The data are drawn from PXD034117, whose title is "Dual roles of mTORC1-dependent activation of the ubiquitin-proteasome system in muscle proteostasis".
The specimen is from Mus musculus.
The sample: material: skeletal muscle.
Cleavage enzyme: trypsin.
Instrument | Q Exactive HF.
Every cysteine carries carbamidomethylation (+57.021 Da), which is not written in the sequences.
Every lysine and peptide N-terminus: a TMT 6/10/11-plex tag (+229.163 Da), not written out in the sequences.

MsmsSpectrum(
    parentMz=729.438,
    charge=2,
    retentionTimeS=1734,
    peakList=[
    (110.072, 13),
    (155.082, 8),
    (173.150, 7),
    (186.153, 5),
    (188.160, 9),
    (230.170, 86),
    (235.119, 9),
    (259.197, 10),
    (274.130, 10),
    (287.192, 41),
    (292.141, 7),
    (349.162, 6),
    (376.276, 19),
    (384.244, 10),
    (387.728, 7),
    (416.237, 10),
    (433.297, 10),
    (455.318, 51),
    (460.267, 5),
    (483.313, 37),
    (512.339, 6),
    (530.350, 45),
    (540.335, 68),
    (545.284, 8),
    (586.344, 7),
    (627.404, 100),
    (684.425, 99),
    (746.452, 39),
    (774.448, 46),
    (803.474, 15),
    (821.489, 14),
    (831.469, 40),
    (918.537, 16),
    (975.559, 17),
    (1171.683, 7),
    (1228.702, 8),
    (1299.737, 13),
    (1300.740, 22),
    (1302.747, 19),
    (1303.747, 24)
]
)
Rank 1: GPVGPHGPPGK (prob. 99%)
Monoisotopic mass: 1456.8556 Da
Intensity explained: 87%
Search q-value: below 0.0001
Taxon: Mus musculus
Precursor neutral mass: 1456.861 Da
What each peak is:
immonium H	110.072
internal GP	155.082
cleaved tag	230.170
internal PH	235.119
a1	259.197
b1	287.192
internal GPH	292.141
internal GPHG	349.162
y1	376.276
b2	384.244
b6^2	387.728
b7^2	416.237
y2	433.297
a3	455.318
b3	483.313
y3-H2O	512.339
y3	530.350
b4	540.335
internal PVGPHG	545.284
y10^2	586.344
y4	627.404
y5	684.425
a6	746.452
b6	774.448
a7	803.474
y6	821.489
b7	831.469
y7	918.537
y8	975.559
y10	1171.683